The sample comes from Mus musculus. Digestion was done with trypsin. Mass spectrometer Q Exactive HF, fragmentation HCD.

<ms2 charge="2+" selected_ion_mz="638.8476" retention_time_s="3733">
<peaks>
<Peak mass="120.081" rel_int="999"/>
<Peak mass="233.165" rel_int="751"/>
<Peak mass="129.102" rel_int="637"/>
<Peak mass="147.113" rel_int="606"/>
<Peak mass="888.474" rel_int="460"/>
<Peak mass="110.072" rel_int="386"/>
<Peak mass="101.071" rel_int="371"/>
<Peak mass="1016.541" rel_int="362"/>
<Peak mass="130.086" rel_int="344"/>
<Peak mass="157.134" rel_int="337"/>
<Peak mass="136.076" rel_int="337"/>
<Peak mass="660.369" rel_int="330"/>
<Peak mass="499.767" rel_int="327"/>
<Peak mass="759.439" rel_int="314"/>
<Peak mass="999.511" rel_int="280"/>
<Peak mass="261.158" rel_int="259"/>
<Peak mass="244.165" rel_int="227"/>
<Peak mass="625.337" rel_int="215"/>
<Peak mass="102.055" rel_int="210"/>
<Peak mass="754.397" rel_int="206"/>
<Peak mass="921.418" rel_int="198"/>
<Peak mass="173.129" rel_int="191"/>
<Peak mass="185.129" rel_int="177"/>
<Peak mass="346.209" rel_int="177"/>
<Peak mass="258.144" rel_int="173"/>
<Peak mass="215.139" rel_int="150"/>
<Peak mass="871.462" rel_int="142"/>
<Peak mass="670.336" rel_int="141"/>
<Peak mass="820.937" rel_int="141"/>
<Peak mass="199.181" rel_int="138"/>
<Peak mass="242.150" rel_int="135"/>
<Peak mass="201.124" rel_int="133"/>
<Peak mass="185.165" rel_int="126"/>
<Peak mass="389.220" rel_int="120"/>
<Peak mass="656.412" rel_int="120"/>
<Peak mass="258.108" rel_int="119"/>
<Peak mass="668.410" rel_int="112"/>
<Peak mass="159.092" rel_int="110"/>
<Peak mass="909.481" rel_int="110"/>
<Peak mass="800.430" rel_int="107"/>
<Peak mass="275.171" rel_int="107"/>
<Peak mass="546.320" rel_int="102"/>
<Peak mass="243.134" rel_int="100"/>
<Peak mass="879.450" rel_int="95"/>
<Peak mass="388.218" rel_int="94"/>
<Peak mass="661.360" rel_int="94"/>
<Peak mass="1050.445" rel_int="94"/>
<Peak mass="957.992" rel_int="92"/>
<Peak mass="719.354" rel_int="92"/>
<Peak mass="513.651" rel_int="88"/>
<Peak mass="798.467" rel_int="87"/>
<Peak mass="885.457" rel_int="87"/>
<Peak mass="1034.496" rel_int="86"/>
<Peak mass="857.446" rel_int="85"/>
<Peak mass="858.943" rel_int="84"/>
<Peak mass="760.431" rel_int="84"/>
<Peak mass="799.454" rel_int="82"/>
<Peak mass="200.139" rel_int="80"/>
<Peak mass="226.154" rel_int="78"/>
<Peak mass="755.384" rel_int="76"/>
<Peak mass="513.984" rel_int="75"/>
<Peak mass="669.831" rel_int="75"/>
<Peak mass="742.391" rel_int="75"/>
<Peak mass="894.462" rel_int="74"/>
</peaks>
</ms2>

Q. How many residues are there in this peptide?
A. Number of residues: 11.

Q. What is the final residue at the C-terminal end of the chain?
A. K, lysine.

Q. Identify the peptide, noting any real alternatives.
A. {"FLQEVNSLAQK": "99%"}

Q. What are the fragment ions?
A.
147.113	y1
275.171	y2
346.209	y3
546.320	y5
660.369	y6
759.439	y7
888.474	y8
1016.541	y9
261.158	b2
389.220	b3
129.102	y1-H2O
130.086	y1-NH3
258.144	y2-NH3
871.462	y8-NH3
999.511	y9-NH3
499.767	y9-H2O++
233.165	a2
157.134	internal LA-CO
173.129	internal SL-CO
185.129	internal LA
201.124	internal SL
242.150	internal LQ
258.108	internal QE
101.071	Imm-Q
102.055	Imm-E
120.081	Imm-F

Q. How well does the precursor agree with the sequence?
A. Expected m/z 638.8484; deviation -1.3 ppm.

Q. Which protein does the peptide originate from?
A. HECT domain E3 ubiquitin protein ligase 4 (Hectd4, E9Q2E4), residues 1450 to 1460.